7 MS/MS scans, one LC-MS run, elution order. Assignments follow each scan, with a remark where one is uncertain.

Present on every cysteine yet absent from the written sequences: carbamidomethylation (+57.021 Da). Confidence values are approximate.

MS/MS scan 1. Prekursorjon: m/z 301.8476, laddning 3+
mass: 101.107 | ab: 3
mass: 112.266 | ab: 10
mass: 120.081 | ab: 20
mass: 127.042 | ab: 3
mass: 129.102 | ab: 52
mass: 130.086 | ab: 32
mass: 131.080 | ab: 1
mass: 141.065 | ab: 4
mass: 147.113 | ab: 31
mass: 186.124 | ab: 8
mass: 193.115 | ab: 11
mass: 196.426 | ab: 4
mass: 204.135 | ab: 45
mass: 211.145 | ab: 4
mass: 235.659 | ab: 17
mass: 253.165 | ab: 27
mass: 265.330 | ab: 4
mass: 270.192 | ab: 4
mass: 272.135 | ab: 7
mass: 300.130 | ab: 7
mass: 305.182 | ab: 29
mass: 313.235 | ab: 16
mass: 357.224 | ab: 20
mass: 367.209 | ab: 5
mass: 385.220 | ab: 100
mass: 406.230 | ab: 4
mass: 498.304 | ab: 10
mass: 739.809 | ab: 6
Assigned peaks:
ion	m/z
immonium K	101.107
y1-H2O	129.102
y1-NH3	130.086
y1	147.113
y2-H2O	186.124
b3^2	193.115
y2	204.135
b2-NH3	253.165
b2	270.192
RD internal	272.135
y3	305.182
a3	357.224
b3-H2O	367.209
b3	385.220
y4	406.230
b4	498.304
Peptide: IRDLTTGK
Confidence in the match: 0.99
Modifications: none
Share of listed intensity explained: 80%
Protein match: Protease 2 (ptrB, S5ZKZ4)

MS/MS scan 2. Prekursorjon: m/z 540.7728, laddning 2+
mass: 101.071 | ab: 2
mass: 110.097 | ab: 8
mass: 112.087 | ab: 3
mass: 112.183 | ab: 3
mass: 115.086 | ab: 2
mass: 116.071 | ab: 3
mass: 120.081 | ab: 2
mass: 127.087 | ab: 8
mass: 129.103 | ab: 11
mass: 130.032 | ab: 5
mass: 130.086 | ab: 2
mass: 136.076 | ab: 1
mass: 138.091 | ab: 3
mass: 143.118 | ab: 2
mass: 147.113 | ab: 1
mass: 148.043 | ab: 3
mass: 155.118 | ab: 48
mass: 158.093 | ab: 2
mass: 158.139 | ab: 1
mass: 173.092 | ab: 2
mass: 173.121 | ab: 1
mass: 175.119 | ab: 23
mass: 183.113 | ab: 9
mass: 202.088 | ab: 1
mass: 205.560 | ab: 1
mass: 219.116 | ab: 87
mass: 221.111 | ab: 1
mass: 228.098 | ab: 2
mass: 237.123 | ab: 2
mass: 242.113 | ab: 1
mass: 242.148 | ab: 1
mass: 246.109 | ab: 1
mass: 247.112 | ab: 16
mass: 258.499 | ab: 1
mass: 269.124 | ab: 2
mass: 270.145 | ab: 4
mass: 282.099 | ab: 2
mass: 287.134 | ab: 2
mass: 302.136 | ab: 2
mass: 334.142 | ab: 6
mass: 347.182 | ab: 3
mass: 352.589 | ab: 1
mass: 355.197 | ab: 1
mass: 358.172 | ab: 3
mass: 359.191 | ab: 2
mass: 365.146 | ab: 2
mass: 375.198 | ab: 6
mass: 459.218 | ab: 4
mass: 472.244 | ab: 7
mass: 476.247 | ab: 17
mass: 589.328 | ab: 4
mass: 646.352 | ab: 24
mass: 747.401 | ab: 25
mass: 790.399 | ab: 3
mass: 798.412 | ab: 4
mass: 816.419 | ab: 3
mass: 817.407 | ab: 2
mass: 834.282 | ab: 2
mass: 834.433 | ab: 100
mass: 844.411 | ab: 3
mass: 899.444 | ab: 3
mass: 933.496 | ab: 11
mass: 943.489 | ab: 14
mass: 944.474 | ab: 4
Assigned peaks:
ion	m/z
immonium R-NH3	112.087
y1-NH3	158.093
TA internal	173.092
y1	175.119
b2-CH4SO	183.113
a2	219.116
STG-H2O internal	228.098
STG internal	246.109
b2	247.112
b3-CH4SO	270.145
y2-NH3	287.134
TAE internal	302.136
b3	334.142
y3-NH3	358.172
STGI internal	359.191
y3	375.198
y4-NH3	459.218
y4	476.247
y5	589.328
y6	646.352
y7	747.401
y8-H2O	816.419
y8-NH3	817.407
y8	834.433
y9	933.496
Peptide: M(ox)VSTGITAER
Confidence in the match: 0.99
Modifications: oxidation on M1
Share of listed intensity explained: 68%
Protein match: NADH oxidase (TPE_0842, S5ZYX1)

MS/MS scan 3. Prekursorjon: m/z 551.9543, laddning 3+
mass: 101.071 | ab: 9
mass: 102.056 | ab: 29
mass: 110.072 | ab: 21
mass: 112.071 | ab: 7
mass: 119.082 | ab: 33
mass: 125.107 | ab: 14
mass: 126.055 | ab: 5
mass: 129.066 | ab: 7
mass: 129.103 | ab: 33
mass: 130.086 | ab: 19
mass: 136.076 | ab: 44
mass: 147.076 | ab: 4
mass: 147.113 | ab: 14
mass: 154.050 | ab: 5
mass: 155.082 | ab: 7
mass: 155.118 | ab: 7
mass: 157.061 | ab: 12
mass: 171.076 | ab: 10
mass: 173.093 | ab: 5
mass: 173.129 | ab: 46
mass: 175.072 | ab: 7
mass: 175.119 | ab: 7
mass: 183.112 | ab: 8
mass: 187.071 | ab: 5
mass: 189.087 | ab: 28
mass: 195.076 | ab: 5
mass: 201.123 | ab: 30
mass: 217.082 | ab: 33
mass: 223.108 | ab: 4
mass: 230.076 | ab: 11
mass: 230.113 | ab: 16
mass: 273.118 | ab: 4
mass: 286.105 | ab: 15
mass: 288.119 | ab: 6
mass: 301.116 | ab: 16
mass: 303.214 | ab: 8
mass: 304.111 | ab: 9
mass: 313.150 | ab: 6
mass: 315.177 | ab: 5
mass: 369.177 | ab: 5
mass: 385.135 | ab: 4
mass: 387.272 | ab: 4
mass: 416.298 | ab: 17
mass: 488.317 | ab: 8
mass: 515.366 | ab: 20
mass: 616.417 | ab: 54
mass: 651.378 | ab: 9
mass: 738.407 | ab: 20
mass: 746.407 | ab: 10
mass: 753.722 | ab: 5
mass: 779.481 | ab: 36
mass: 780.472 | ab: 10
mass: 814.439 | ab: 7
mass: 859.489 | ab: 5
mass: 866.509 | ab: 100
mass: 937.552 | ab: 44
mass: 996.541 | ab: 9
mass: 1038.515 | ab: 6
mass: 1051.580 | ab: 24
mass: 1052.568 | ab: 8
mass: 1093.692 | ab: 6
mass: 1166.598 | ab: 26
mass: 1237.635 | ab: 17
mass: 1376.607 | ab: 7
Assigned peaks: -
Peptide: not identified

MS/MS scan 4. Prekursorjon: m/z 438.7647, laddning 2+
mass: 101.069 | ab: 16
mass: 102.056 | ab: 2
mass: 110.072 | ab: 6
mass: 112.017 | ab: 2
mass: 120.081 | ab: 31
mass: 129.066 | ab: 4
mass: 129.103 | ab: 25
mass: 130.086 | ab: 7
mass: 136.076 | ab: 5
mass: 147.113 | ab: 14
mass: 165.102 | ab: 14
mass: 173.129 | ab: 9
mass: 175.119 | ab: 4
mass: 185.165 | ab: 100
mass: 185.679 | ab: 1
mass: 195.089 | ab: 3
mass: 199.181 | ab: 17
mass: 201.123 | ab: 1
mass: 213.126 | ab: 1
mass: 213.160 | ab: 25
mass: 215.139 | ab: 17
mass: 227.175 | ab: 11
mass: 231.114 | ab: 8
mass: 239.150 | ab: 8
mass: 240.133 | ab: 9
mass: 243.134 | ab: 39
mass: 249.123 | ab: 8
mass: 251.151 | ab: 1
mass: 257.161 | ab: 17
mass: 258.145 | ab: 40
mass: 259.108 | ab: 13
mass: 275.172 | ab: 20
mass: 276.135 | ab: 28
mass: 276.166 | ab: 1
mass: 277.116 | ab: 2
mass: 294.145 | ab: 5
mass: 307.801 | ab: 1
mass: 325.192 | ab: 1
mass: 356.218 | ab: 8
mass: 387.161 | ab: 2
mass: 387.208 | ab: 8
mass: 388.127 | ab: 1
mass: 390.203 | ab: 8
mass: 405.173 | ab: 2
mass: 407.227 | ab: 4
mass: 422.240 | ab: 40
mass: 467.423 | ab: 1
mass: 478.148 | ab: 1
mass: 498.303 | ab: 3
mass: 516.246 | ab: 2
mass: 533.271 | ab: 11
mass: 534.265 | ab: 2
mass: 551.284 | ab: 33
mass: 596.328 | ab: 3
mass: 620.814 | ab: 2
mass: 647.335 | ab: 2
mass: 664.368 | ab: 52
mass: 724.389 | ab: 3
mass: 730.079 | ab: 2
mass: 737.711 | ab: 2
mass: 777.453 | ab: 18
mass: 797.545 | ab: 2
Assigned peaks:
ion	m/z
immonium E	102.056
immonium F	120.081
y1-H2O	129.103
y1-NH3	130.086
y1	147.113
a2	185.165
LI-CO internal	199.181
b2	213.160
IE-CO internal	215.139
LI internal	227.175
IE internal	243.134
y2-H2O	257.161
y2-NH3	258.145
y2	275.172
FQ internal	276.135
LIE internal	356.218
IEF internal	390.203
y3	422.240
y4-H2O	533.271
y4	551.284
y5-NH3	647.335
y5	664.368
y6	777.453
Peptide: VLIEFQK
Confidence in the match: 0.99
Modifications: none
Share of listed intensity explained: 78%
Protein match: DAACS family dicarboxylate/amino acid:sodium(Na+) or proton (H+) symporter (gltP, S6A8F7)

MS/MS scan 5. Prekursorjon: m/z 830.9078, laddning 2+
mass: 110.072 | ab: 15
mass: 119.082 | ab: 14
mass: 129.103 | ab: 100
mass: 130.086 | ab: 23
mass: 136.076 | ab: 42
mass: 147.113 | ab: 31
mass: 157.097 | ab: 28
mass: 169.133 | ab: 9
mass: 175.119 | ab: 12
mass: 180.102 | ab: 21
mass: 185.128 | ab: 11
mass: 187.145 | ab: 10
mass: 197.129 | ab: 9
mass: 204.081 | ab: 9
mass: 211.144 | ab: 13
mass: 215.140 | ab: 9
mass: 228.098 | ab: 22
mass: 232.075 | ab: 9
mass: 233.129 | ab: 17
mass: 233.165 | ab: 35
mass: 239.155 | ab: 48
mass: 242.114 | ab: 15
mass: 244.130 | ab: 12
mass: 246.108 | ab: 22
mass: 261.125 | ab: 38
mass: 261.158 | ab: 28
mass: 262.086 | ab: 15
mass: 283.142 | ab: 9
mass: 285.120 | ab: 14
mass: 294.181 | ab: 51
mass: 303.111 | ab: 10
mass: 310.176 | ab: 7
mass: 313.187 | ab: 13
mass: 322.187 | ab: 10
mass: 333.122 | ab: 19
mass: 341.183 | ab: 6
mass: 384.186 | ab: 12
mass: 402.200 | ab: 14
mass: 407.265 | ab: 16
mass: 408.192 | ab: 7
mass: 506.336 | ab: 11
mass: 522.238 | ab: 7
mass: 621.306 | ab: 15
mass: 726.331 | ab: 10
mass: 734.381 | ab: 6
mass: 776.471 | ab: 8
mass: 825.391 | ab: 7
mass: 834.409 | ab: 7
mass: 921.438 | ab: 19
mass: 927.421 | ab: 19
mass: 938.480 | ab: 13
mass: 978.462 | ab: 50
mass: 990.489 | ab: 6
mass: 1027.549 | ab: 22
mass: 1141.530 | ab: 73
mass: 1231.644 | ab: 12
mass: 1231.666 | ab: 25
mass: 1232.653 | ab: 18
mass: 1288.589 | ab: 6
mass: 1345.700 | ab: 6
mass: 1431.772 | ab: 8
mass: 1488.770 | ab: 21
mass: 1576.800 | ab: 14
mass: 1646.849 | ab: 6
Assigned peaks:
ion	m/z
y1-H2O	129.103
y1-NH3	130.086
immonium Y	136.076
y1	147.113
b2	211.144
y2	310.176
b6	734.381
y9	927.421
Peptide: IPYFNVAASGAMEYK
Confidence in the match: 0.90
Modifications: none
Share of listed intensity explained: 20%
Protein match: Dentilisin component prcA like protein (prcA, S5ZVT0)

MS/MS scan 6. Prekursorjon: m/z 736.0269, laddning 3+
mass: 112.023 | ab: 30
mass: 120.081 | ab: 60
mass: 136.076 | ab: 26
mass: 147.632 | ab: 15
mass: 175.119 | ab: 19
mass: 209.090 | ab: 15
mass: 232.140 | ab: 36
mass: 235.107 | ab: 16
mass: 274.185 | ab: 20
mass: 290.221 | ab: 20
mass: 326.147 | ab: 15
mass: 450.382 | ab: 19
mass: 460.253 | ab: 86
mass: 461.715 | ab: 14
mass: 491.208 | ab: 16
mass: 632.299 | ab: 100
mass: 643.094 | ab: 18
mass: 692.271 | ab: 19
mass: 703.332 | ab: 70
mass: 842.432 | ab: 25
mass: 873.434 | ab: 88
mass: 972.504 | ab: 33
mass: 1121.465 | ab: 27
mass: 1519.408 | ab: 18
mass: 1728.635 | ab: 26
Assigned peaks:
ion	m/z
y1	175.119
y2	232.140
y4	460.253
y6	632.299
b6	692.271
y7	703.332
y9	873.434
y10	972.504
b11	1121.465
Peptide: STCM(ox)PVMGVAAIVGLAGDVEGR
Confidence in the match: 0.85
Could also be: anything else, 0.15
Modifications: oxidation on M4
Share of listed intensity explained: 58%

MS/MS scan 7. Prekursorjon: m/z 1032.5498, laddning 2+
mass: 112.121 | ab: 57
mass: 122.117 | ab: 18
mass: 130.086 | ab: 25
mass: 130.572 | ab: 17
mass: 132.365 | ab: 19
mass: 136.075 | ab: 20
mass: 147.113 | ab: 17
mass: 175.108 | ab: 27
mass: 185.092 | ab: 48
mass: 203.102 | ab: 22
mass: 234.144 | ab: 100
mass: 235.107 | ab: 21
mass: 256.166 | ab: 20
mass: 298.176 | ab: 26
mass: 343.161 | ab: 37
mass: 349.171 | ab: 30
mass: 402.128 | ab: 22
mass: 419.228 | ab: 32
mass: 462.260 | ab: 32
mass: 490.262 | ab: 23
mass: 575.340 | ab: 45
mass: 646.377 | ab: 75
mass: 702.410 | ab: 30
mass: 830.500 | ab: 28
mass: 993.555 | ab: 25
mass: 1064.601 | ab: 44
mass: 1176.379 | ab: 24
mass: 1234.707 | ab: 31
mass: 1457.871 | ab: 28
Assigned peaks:
ion	m/z
y1-NH3	130.086
immonium Y	136.075
y1	147.113
a2	175.108
b2-H2O	185.092
b2	203.102
y2	234.144
AY internal	235.107
ALA internal	256.166
b3-H2O	298.176
LGGD internal	343.161
y3	349.171
AYAL internal	419.228
y4	462.260
y5	575.340
y6	646.377
y8	830.500
y9	993.555
y10	1064.601
y12	1234.707
Peptide: TTLGGDDGIAVAYALAILDSK
Confidence in the match: 0.99
Modifications: none
Share of listed intensity explained: 75%

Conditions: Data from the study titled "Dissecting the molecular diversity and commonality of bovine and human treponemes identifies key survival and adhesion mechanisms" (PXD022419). Sample details: organism: Treponema pedis; material: cell pellet. Proteins were digested with trypsin. MS/MS acquired on Q Exactive.